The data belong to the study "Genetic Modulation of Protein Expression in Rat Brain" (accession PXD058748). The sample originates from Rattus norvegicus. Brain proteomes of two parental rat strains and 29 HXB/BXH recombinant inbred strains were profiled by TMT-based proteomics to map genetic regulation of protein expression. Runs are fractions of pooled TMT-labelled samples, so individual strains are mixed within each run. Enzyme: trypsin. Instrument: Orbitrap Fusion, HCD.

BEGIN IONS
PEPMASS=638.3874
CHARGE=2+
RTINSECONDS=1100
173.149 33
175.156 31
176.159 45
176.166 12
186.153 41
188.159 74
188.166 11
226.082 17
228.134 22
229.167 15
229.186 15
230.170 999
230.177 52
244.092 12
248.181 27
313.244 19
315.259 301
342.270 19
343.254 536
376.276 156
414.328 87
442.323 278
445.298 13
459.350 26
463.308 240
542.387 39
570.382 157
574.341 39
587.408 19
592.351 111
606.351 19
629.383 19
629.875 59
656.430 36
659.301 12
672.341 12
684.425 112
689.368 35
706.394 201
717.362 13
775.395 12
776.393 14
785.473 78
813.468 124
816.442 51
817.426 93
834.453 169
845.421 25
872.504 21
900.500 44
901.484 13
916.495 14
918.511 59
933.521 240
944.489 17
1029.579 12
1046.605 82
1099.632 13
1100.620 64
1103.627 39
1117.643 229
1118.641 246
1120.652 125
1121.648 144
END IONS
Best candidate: [TMT6plex]-LVQNESK[TMT6plex]
ID confidence: very strong, 99%
Close rivals: n/a
Calculated monoisotopic mass: 1274.7600 Da
Mass error: +0.2 ppm
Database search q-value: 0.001
Precursor neutral mass: 1274.760 Da
Order not shown by the fragments: none
Assigned peaks:
226.082 → internal-NE-H2O
228.134 → internal-VQ
230.170 → tag ion
244.092 → internal-NE
315.259 → a1
343.254 → b1
376.276 → y1
414.328 → a2
442.323 → b2
445.298 → y2-H2O
463.308 → y2
542.387 → a3
570.382 → b3
574.341 → y3-H2O
592.351 → y3
629.383 → precursor-H2O²⁺
629.875 → precursor-NH3²⁺
656.430 → a4
684.425 → b4
689.368 → y4-NH3
706.394 → y4
785.473 → a5
813.468 → b5
816.442 → y5-H2O
817.426 → y5-NH3
834.453 → y5
872.504 → a6
900.500 → b6
916.495 → y6-NH3
933.521 → y6